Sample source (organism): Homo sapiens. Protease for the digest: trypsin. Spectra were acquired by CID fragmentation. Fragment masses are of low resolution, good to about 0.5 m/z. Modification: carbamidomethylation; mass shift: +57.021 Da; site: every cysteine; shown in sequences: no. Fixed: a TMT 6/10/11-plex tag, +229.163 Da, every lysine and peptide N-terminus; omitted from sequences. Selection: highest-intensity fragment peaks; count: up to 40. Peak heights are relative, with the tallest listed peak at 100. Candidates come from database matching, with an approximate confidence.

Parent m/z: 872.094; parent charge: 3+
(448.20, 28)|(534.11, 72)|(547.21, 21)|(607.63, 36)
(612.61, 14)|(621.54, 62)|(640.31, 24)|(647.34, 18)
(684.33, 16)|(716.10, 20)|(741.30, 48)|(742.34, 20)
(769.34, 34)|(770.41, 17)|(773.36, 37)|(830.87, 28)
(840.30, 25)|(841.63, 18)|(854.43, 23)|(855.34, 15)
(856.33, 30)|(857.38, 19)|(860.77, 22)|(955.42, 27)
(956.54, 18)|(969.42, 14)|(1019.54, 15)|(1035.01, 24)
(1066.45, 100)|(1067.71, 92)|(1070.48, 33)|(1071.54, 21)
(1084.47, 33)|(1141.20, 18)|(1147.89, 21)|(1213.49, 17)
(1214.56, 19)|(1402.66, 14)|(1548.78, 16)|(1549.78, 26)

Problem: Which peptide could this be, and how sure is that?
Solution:
1. PLSIEADDNGCFPLDGHVLCR, probability 99%

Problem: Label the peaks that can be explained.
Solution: 1066.45 y9+ | 621.54 b10++ | 741.30 y6+ | 607.63 y10++ | 769.34 b5+ | 1070.48 b8+ | 1084.47 b18++ | 856.33 y7+ | 448.20 y3+ | 955.42 b7+ | 840.30 b6+ | 640.31 b4+ | 547.21 y4+ | 1071.54 b8+ 13C | 716.10 y12++ | 742.34 y6+ 13C | 857.38 y7+ 13C | 956.54 b7+ 13C | 1213.49 y10+ | 770.41 b5+ 13C | 1548.78 b12+ | 684.33 y5+ | 969.42 y8+

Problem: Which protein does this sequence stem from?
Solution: Zyxin (ZYX, Q15942), residues 543 to 563.